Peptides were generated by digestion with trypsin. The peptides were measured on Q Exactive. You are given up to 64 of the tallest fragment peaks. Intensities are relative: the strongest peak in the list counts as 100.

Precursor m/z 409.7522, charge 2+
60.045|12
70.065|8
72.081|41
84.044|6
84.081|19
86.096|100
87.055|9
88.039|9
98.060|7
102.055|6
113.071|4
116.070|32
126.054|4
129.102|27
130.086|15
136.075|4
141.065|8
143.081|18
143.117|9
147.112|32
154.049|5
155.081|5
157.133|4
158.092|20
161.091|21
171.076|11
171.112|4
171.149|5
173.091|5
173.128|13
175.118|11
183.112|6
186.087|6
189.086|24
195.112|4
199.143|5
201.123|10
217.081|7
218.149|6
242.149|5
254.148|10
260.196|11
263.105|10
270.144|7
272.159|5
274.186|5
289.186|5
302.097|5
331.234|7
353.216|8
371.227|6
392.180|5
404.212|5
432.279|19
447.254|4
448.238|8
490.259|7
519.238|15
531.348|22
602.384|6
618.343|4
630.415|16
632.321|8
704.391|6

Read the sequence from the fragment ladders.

In neutral form, the 2+ precursor at m/z 409.7522 has a mass of 817.490 Da.

y-ion ladder, read starting at the C-terminus, from H2O plus a proton (19.018):
y1 147.112: +128.094 = K
y2 260.196: +113.084 = L/I
y3 331.234: +71.038 = A
y4 432.279: +101.045 = T
y5 531.348: +99.069 = V
y6 630.415: +99.067 = V
What is left from the last y ion to MH+: 188.08 = a gap consistent with S + T

From these steps alone: <gap 188.08>VVTALK. I and L are not distinguished.

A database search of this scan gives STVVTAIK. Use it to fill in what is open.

- ST: calculated 188.080, observed 188.08
The peptide's calculated mass is 817.491 Da.

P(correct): 99%
Interpreted peaks:
147.11: y1
260.20: y2
331.23: y3
432.28: y4
531.35: y5
630.42: y6
189.09: b2
129.10: y1-H2O
130.09: y1-NH3
171.08: b2-H2O
270.14: b3-H2O
60.05: a1
161.09: a2
155.08: internal TA-H2O
171.15: internal VV-CO
173.09: internal TA
173.13: internal TV-CO
183.11: internal TV-H2O
199.14: internal VV
201.12: internal TV
254.15: internal VTA-H2O
272.16: internal VTA
371.23: internal VVTA
72.08: V immonium
84.08: K-NH3 immonium
86.10: L/I immonium